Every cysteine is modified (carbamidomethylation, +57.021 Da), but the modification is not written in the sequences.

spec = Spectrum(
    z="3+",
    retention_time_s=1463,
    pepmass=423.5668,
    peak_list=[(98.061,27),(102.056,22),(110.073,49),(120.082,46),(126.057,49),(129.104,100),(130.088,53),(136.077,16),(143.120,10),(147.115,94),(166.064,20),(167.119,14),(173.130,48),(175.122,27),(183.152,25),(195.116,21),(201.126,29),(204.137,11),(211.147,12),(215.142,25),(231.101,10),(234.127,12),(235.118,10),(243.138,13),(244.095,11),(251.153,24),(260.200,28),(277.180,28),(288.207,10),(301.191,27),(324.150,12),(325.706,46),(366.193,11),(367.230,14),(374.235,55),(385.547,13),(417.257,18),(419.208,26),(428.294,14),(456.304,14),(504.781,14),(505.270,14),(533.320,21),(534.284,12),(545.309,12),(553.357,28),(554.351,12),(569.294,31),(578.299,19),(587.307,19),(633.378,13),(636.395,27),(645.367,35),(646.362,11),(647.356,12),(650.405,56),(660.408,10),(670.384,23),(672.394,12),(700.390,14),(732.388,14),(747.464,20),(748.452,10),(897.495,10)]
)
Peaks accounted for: [(147.12, "y1"), (260.20, "y2"), (533.32, "y4"), (670.38, "y5"), (897.50, "y7"), (578.30, "y9^2"), (243.14, "b2"), (129.10, "y1-H2O"), (130.09, "y1-NH3"), (504.78, "y8-H2O^2"), (505.27, "y8-NH3^2"), (569.29, "y9-H2O^2"), (215.14, "a2"), (102.06, "imm. E"), (110.07, "imm. H")]
Proposed peptide: IEENLHCIIK
Est. probability: 99%
Monoisotopic mass: 1267.6595 Da
Backbone bonds with an ion: 7 of 9
Protein's organism: Homo sapiens
Cleavage: one end was not made by the enzyme
Residues the ladder does not order: N4-L5, C7-I8

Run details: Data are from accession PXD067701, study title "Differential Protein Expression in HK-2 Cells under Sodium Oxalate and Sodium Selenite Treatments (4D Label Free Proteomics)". organism=Homo sapiens. Conditions of this sample: strain: HK-2; material: cells; treatment: sodium oxalate. The protein sample was treated with trypsin for digestion. Note that the data were acquired on Q Exactive with HCD fragmentation.